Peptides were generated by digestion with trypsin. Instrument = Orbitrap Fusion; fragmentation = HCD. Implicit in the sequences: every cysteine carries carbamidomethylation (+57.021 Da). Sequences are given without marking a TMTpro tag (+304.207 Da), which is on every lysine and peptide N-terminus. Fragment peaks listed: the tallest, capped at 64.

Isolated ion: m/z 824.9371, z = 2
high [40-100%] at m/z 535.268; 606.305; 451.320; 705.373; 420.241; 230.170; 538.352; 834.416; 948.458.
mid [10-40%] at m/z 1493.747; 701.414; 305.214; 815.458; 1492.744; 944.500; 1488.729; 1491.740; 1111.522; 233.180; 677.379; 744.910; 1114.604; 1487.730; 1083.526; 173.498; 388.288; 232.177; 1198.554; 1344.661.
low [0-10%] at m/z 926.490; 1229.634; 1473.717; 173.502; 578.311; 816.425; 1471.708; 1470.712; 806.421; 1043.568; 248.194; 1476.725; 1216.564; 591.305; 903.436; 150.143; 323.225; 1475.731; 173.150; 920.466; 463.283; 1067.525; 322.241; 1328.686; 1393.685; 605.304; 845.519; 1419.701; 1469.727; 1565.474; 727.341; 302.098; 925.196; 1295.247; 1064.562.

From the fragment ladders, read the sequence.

The precursor ion (m/z 824.9371, charge 2+) has a neutral mass of 1647.860 Da.

y series read C-terminus first; origin at water plus a proton (19.018):
y1 451.320: +432.302 = K(+304.21)
y2 538.352: +87.032 = S
y3 701.414: +163.062 = Y
y4 815.458: +114.044 = N
y5 944.500: +129.042 = E
y6 1043.568: +99.068 = V
y7 1114.604: +71.036 = A
y8 1229.634: +115.030 = D
Beyond the last y ion, up to the whole peptide (MH+): 419.23 = D with the terminal +304.21

The b series is read from the N-terminus and starts from a proton (1.007):
b1 420.241: +419.234 = D with the terminal +304.21
b2 535.268: +115.027 = D
b3 606.305: +71.037 = A
b4 705.373: +99.068 = V
b5 834.416: +129.043 = E
b6 948.458: +114.042 = N
b7 1111.522: +163.064 = Y
b8 1198.554: +87.032 = S
Delta mass, final b ion to full peptide (MH+ minus water): 432.30 = K(+304.21)

The match is the peptide DDAVENYSK. Its calculated mass is 1647.860 Da.

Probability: 0.99
Interpreted peaks: y1 451.32, y2 538.35, y3 701.41, y4 815.46, y5 944.50, y6 1043.57, y7 1114.60, y8 1229.63, b1 420.24, b2 535.27, b3 606.31, b4 705.37, b5 834.42, b6 948.46, b7 1111.52, b8 1198.55, y5-H2O 926.49, a3 578.31, a4 677.38, a5 806.42, a6 920.47, a7 1083.53, precursor-NH3++ 816.43, tag ion 305.21